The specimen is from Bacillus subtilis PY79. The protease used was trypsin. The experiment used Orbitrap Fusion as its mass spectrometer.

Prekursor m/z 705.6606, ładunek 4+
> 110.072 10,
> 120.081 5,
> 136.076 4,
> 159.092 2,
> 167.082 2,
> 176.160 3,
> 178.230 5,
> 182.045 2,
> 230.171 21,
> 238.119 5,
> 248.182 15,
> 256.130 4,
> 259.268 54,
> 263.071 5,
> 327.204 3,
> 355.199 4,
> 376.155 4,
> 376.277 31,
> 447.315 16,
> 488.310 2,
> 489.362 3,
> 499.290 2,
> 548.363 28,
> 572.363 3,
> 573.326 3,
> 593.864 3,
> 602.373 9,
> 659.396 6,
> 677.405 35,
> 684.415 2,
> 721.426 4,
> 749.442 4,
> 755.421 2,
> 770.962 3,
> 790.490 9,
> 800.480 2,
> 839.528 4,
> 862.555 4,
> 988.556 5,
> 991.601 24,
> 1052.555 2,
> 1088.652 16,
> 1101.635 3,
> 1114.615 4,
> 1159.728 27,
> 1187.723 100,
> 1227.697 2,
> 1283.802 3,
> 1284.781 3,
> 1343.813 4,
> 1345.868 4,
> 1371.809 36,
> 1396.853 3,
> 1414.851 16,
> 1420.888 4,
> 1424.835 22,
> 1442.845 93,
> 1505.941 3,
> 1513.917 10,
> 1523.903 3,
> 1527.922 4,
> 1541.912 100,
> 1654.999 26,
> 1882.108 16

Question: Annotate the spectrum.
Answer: 120.081 is immonium F, 230.171 is whole tag, 238.119 is int. PSA-H2O, 256.130 is int. PSA, 263.071 is int. DM(ox), 355.199 is int. VPSA, 376.155 is int. LDM(ox), 376.277 is y1, 447.315 is y2, 548.363 is y3, 659.396 is y4-H2O, 677.405 is y4, 790.490 is y5, 862.555 is b3, 988.556 is y7-CH4SO, 991.601 is b4, 1052.555 is y7, 1088.652 is b5, 1101.635 is y8-CH4SO, 1159.728 is a6, 1187.723 is b6, 1284.781 is b7, 1343.813 is a8, 1371.809 is b8, 1414.851 is a9, 1424.835 is b9-H2O, 1442.845 is b9, 1513.917 is a10, 1523.903 is b10-H2O, 1541.912 is b10, 1654.999 is b11

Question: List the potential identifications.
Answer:
  (tmt)-FK(tmt)QEPVPSAVILDM(ox)LETAK(tmt) 99%

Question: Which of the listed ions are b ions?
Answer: b3, b4, b5, b6, b7, b8, b9, b10 and b11.

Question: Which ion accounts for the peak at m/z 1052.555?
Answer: The peak at m/z 1052.555 belongs to y7, i.e. the last 7 residues (DMLETAK), charge 1+.